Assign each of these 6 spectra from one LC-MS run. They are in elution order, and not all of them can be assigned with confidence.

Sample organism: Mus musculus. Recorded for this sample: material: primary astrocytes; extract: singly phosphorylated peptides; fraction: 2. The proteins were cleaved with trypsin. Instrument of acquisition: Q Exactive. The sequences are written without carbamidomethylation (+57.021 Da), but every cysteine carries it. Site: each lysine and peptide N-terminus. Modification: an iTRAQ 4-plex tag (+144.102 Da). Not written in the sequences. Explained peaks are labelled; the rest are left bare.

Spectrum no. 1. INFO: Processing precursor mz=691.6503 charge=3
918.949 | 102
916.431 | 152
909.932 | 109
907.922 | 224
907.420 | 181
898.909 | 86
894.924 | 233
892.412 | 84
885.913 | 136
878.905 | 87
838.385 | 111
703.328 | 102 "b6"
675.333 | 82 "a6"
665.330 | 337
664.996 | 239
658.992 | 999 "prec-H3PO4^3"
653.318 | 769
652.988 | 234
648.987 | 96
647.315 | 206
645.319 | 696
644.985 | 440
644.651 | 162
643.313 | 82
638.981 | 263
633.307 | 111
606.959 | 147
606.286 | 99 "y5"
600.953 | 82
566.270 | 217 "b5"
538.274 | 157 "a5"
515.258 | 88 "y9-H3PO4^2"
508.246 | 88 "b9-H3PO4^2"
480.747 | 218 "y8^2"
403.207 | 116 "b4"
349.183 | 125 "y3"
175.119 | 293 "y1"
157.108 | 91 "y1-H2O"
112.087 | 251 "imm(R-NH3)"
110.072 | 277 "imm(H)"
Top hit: GGSGYHSRS[Phospho]PTRQESSR
Posterior probability: 0.95
Alternative assignments: none found
Matched intensity: 37%
Order taken from the database: G1-G4, S7-S9, P10-R12, Q13-E14

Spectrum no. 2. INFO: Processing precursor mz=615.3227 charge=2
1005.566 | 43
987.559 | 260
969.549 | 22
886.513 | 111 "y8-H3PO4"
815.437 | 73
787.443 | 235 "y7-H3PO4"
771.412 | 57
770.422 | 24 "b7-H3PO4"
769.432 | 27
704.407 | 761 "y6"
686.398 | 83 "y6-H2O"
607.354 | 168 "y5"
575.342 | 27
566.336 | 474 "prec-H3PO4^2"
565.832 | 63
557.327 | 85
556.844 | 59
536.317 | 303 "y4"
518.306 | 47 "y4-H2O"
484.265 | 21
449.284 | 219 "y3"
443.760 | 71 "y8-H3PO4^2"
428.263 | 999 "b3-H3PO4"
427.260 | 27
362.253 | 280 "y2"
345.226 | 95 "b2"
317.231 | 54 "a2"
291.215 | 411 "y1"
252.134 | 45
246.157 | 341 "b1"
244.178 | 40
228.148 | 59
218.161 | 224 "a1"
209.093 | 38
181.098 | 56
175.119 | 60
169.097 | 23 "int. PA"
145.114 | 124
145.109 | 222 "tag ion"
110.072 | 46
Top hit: TVT[Phospho]PASSAK
Posterior probability: 0.99
Alternative assignments: none found
Matched intensity: 81%
Order taken from the database: none

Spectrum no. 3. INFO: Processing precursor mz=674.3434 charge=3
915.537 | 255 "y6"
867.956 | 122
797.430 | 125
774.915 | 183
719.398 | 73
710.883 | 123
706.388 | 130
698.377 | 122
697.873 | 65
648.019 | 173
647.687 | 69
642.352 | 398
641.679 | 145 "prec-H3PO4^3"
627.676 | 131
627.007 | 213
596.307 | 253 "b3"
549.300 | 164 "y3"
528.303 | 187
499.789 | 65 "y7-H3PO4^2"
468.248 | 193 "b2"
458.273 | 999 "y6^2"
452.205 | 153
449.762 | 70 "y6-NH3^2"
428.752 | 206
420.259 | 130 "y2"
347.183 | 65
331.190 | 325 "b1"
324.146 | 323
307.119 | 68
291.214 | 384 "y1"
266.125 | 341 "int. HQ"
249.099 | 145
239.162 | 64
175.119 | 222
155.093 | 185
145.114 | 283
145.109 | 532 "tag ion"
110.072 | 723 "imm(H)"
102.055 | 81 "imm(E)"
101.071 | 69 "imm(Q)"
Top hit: WHQVETT[Phospho]PLREEK
Posterior probability: 0.95
Alternative assignments: none found
Matched intensity: 55%
Order taken from the database: V4-T7, P8-R10

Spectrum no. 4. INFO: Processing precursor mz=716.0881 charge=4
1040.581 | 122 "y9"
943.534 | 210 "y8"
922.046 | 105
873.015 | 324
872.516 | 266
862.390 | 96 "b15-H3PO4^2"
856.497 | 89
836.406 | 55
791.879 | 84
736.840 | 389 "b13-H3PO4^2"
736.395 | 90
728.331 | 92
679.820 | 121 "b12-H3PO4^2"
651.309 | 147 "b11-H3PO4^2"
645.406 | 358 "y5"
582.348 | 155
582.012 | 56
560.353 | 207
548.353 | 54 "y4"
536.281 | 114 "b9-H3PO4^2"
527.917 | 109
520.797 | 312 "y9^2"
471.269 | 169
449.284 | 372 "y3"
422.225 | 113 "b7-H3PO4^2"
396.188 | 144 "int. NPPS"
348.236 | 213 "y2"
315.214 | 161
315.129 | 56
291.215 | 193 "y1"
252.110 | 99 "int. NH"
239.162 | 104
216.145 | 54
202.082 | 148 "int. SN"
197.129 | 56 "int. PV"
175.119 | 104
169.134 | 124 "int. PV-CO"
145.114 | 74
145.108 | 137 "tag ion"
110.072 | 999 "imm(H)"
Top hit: DGS[Phospho]TRLSLDDDGNHNPPSNPVTGK
Posterior probability: 0.40
Alternative assignments: DGSTRLS[Phospho]LDDDGNHNPPSNPVTGK - 0.30; DGST[Phospho]RLSLDDDGNHNPPSNPVTGK - 0.25

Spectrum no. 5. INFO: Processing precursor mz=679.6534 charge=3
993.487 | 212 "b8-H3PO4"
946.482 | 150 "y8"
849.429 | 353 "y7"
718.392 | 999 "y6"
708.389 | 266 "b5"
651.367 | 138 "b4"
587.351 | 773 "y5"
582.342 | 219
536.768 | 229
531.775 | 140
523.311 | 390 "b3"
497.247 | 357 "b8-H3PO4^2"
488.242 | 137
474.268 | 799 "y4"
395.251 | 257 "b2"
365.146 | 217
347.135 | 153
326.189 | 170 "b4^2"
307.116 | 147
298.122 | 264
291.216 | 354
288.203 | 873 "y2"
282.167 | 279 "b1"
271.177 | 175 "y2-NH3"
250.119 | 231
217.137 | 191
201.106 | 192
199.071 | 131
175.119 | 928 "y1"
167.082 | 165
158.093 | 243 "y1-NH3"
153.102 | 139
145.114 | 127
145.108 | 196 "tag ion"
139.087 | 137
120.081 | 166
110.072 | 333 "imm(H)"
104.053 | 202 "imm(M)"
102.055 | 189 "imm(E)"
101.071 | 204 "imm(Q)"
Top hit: HLQQGSES[Phospho]PMMIGELR
Posterior probability: 0.85
Alternative assignments: HLQQGS[Phospho]ESPMMIGELR - 0.10
Matched intensity: 72%
Order taken from the database: S6-S8, G13-E14

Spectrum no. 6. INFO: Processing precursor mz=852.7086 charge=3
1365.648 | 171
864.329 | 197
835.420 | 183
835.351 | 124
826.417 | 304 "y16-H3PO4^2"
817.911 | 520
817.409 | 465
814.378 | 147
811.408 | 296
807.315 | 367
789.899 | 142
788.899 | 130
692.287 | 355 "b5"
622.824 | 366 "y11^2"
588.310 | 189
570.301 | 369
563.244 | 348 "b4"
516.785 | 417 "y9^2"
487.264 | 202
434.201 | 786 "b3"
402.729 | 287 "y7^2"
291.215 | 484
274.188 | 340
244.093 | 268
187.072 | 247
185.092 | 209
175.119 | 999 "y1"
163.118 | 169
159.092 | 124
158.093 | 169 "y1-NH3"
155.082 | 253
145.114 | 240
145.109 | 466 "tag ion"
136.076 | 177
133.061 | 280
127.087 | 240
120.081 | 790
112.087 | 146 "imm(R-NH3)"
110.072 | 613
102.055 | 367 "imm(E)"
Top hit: SSDEENGPPSS[Phospho]PDLDRIAASMR with an M+1 precursor
Posterior probability: 0.90
Alternative assignments: none found
Matched intensity: 39%
Order taken from the database: S1-D3, N6-S11, P12-D13, L14-D15, R16-M21